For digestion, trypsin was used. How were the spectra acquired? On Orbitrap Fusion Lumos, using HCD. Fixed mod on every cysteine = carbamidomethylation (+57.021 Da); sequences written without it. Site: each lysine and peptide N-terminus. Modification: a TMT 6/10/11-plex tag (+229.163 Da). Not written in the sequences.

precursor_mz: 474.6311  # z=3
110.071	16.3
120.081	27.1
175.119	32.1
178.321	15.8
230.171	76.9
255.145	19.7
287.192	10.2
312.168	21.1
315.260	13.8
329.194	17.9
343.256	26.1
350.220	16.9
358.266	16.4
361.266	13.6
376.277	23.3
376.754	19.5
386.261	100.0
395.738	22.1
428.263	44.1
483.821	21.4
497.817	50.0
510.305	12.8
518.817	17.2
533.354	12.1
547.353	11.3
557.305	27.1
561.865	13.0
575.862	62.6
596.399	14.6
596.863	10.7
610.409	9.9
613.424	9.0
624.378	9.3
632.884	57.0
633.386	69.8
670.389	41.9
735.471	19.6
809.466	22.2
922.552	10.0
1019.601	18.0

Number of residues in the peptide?
It has 11 residues.

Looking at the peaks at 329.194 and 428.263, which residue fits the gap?
The distance between the peaks is 99.069, which fits the residue mass of valine (V), 99.068.

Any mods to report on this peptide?
No modifications to list.

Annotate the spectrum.
- y1, 175.12
- tag ion, 230.17
- y2-17, 255.15
- b1, 287.19
- y3-17, 312.17
- y3, 329.19
- a2, 358.27
- b5^2, 376.75
- b2, 386.26
- y4, 428.26
- b7^2, 497.82
- y9-17^2, 510.31
- y9^2, 518.82
- b8^2, 547.35
- y5, 557.31
- b9^2, 575.86
- b4, 596.40
- y6, 670.39
- b5-17, 735.47
- y7-17, 809.47
- y8-17, 922.55
- y9-17, 1019.60

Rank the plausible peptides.
GVPIRLEVGPR (prob. 99%)

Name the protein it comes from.
Bifunctional glutamate/proline--tRNA ligase (EPRS1, P07814), residues 1362 to 1372.

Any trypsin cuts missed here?
Yes; the enzyme missed 1, after R5.

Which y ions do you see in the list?
y1, y3, y4, y5, y6 and y9.